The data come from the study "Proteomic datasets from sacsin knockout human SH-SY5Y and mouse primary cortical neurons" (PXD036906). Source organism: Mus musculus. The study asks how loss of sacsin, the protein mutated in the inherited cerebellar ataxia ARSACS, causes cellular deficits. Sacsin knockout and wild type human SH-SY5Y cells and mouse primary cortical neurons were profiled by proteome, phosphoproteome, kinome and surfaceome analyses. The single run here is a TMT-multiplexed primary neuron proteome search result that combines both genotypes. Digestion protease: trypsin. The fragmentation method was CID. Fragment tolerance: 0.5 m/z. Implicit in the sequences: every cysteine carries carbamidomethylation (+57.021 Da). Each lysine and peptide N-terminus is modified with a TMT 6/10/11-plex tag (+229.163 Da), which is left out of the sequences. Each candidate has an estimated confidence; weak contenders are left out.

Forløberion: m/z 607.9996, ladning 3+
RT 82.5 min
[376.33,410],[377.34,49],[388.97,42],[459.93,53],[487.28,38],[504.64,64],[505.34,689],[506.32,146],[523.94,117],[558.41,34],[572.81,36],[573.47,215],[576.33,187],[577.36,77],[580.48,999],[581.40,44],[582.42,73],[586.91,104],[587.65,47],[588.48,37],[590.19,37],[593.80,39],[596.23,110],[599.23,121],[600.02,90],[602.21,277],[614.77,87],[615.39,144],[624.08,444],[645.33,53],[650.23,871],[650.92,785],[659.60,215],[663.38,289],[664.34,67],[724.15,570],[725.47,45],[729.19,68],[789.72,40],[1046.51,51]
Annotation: y1+ at 376.33, y2+ at 505.34, y3+ at 576.33, y4+ at 663.38, y5++ at 388.97, b6++ at 459.93, b7+ at 1046.51, b7++ at 523.94, b8++ at 580.48, b9++ at 624.08, b10++ at 659.60, b11++ at 724.15, y2-H2O+ at 487.28, y3-H2O+ at 558.41, y4-H2O+ at 645.33, y8-H2O++ at 572.81, b9-H2O++ at 614.77, b10-H2O++ at 650.23, p-H2O+++ at 602.21, y1+ isotope at 377.34, y2+ isotope at 506.32, y3+ isotope at 577.36, y4+ isotope at 664.34
First choice: TSELEEQLSAEK (prob. 99%)
Mods: only the fixed ones; Error: -0.2 ppm; Matched intensity: 74%; Bonds covered: 6 of 11; From protein: Cortactin-binding protein 2 (Cttnbp2, B9EJA2); Residues: 205-216; Precursor neutral mass: 1820.977 Da